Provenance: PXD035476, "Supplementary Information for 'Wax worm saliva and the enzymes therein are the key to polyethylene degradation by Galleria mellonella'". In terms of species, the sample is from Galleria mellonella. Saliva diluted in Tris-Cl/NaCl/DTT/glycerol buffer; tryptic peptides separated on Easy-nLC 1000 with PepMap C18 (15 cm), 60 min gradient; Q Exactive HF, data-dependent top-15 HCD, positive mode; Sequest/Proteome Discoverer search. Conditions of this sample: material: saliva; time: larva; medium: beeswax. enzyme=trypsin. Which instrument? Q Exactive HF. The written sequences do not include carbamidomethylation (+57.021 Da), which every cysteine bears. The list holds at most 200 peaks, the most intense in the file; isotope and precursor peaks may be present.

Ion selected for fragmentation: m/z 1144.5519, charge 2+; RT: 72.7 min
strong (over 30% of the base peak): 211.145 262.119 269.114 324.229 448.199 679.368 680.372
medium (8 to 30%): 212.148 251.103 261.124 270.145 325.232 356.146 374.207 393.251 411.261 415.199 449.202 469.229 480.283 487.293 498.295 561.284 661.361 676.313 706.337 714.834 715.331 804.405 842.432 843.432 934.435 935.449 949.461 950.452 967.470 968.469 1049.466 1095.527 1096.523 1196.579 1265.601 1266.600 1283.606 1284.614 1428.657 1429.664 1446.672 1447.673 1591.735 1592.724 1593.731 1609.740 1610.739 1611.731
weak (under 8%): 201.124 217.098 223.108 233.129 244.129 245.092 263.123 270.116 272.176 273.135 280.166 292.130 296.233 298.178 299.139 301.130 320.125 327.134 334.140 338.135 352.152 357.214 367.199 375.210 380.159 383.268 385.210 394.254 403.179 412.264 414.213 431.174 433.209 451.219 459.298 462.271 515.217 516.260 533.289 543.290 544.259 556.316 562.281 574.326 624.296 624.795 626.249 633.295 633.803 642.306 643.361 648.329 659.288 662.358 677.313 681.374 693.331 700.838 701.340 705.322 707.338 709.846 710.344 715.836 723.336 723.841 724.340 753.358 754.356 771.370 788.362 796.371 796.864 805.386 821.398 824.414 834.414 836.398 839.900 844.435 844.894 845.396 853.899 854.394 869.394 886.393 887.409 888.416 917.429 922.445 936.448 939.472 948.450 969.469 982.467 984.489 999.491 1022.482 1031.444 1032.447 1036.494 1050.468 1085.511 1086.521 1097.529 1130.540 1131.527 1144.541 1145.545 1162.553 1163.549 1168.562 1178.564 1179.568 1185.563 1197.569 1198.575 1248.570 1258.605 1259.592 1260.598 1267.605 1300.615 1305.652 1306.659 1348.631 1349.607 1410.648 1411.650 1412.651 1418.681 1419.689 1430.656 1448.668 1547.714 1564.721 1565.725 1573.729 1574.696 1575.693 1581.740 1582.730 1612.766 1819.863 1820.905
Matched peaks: {"269.114": "y2", "356.146": "y3", "469.229": "y4", "679.368": "y6", "842.432": "y7", "262.119": "b2", "448.199": "b3", "561.284": "b4", "676.313": "b5", "804.405": "b6", "967.470": "b7", "1095.527": "b8", "1196.579": "b9", "1283.606": "b10", "642.306": "b10++", "1446.672": "b11", "723.841": "b11++", "1609.740": "b12", "853.899": "b13++", "1819.863": "b14", "251.103": "y2-H2O", "338.135": "y3-H2O", "451.219": "y4-H2O", "661.361": "y6-H2O", "824.414": "y7-H2O", "245.092": "b2-NH3", "431.174": "b3-NH3", "544.259": "b4-NH3", "659.288": "b5-NH3", "949.461": "b7-H2O", "950.452": "b7-NH3", "1178.564": "b9-H2O", "1265.601": "b10-H2O", "1428.657": "b11-H2O", "714.834": "b11-H2O++", "1591.735": "b12-H2O", "796.371": "b12-H2O++", "796.864": "b12-NH3++", "844.894": "b13-H2O++", "533.289": "a4", "939.472": "a7", "1418.681": "a11", "1581.740": "a12", "201.124": "LS internal", "211.145": "PL internal", "233.129": "YP-CO internal", "244.129": "DK internal", "261.124": "YP internal", "273.135": "NW-CO internal", "292.130": "YQ internal", "299.139": "YY-CO internal", "301.130": "NW internal", "324.229": "PLL internal", "327.134": "YY internal", "334.140": "TSY-H2O internal", "352.152": "TSY internal", "357.214": "LDK internal", "374.207": "YPL internal", "411.261": "PLLS internal", "414.213": "NWL internal", "415.199": "WLD internal", "487.293": "YPLL internal", "498.295": "PLLSS internal", "515.217": "TSYY internal", "543.290": "WLDK internal", "212.148": "PL internal isotope", "263.123": "b2 isotope", "270.116": "y2 isotope", "325.232": "PLL internal isotope", "375.210": "YPL internal isotope", "412.264": "PLLS internal isotope", "449.202": "b3 isotope", "662.358": "y6-H2O isotope", "677.313": "b5 isotope", "680.372": "y6 isotope", "681.374": "y6 2nd isotope", "715.331": "b11-H2O++ isotope", "715.836": "b11-H2O++ 2nd isotope", "724.340": "b11++ isotope", "843.432": "y7 isotope", "844.435": "y7 2nd isotope", "845.396": "b13-H2O++ isotope", "854.394": "b13++ isotope", "968.469": "b7 isotope", "969.469": "b7 2nd isotope", "1096.523": "b8 isotope", "1097.529": "b8 2nd isotope", "1179.568": "b9-H2O isotope", "1266.600": "b10-H2O isotope", "1267.605": "b10-H2O 2nd isotope", "1284.614": "b10 isotope", "1419.689": "a11 isotope", "1429.664": "b11-H2O isotope", "1430.656": "b11-H2O 2nd isotope", "1447.673": "b11 isotope", "1448.668": "b11 2nd isotope", "1582.730": "a12 isotope", "1610.739": "b12 isotope", "1611.731": "b12 2nd isotope"}
Plausible peptides:
#1 FNWLDKYQTSYYPLLSSY | firm, 99%
Modifications: none; Precursor mass error: +2.4 ppm; Explained intensity: 69%; Bond coverage: 15 of 17; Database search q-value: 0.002; Protein: Arylphorin (LOC113516268, Q24995); Protein's organism: Galleria mellonella; Termini: one end was not made by the enzyme